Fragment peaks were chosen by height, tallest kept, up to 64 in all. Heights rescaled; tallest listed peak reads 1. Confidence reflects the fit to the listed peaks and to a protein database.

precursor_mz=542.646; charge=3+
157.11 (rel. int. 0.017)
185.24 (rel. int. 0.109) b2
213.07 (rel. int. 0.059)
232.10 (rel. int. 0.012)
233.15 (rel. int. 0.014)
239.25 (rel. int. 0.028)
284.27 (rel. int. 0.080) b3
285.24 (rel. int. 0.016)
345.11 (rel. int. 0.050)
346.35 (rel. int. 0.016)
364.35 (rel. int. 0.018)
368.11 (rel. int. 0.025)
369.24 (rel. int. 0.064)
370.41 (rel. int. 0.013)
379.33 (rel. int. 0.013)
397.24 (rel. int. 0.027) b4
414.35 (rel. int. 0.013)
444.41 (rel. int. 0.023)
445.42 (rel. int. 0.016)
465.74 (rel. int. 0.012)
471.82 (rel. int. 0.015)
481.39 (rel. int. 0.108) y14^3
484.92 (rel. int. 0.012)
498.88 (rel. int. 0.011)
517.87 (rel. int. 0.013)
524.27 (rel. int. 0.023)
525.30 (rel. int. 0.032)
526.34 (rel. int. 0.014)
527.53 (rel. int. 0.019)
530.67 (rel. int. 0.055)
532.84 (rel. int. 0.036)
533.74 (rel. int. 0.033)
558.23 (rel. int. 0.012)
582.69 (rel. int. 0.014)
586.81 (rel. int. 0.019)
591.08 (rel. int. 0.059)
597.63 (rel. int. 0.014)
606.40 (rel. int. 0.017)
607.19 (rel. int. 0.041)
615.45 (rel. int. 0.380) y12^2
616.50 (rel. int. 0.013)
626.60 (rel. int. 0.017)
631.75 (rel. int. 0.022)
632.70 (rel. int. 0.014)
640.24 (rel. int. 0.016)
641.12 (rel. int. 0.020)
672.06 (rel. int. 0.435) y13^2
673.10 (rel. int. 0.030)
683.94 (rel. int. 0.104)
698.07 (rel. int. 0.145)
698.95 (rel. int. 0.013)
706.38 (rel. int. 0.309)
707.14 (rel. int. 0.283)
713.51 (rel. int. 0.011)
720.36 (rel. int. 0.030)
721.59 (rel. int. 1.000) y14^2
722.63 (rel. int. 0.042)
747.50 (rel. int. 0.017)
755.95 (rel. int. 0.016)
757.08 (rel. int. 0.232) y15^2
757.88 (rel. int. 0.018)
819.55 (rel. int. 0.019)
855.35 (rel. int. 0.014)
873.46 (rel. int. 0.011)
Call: IAVIGQTGNLTPADKK, near certain, 99%
PTMs: none
Calculated monoisotopic mass: 1624.9148 Da
Matched intensity: 54%
Bonds covered: 4 of 15
Protein: Pyrimidine-nucleoside phosphorylase (HNR31_000076, A0A7W0BYR0)
Residues: 148-163

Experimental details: Source species: Thermaerobacillus caldiproteolyticus. Experimental condition: strain: 1A02591; material: culture supernatant (secretome); medium: casein medium (0.3% casein, 0.2% yeast extract, artificial seawater, pH 7.5); time: 12 h growth at 55°C; extract: TCA/acetone precipitated proteins, trypsin digest; genome: JAEILW000000000. Enzymatic digestion was performed using trypsin. The instrument was LTQ Orbitrap Elite, and the fragmentation method was CID. Expect fragment mass errors of up to 0.5 m/z.